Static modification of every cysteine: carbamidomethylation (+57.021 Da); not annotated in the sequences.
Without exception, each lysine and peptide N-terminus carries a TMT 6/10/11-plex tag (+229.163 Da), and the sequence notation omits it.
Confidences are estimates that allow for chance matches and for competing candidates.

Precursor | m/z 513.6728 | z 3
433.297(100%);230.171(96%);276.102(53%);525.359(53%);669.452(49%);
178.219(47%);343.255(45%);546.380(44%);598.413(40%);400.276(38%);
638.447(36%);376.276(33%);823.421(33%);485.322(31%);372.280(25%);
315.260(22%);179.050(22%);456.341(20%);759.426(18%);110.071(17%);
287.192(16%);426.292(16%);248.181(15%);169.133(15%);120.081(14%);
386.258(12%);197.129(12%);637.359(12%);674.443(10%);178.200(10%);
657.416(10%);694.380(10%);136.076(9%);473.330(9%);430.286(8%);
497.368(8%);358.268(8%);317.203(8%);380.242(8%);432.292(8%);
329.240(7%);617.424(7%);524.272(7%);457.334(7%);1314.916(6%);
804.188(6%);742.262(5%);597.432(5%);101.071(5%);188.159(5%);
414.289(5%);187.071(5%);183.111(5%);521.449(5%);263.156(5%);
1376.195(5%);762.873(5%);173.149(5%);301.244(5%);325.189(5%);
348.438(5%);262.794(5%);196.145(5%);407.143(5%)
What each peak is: 376.28 = y1 | 433.30 = y2 | 546.38 = y3 | 674.44 = y4 | 287.19 = b1 | 386.26 = b2 | 485.32 = b3 | 598.41 = b4 | 669.45 = b5 | 657.42 = y4-NH3 | 358.27 = a2 | 457.33 = a3 | 325.19 = int. PVQ | 101.07 = imm. Q | 230.17 = cleaved tag
Peptide matches:
1. GVVLAPVQLGK: 99%
Mods: only the fixed ones; Error: +0.3 ppm; Explained intensity: 40%; Cleavages seen: 9 of 10; Protein: Cytoplasmic dynein 1 heavy chain 1 (Dync1h1, Q9JHU4); Taxon: Mus musculus; Observed mass: 1537.997 Da; Specificity: one end was not made by the enzyme; Order not shown by the fragments: P6-V7

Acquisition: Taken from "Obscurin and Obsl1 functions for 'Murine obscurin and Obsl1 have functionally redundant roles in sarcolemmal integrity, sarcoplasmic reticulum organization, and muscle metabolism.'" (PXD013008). Organism of origin: Mus musculus. Digest: trypsin. The fragmentation method was HCD, and the measurements were made on LTQ Orbitrap Elite.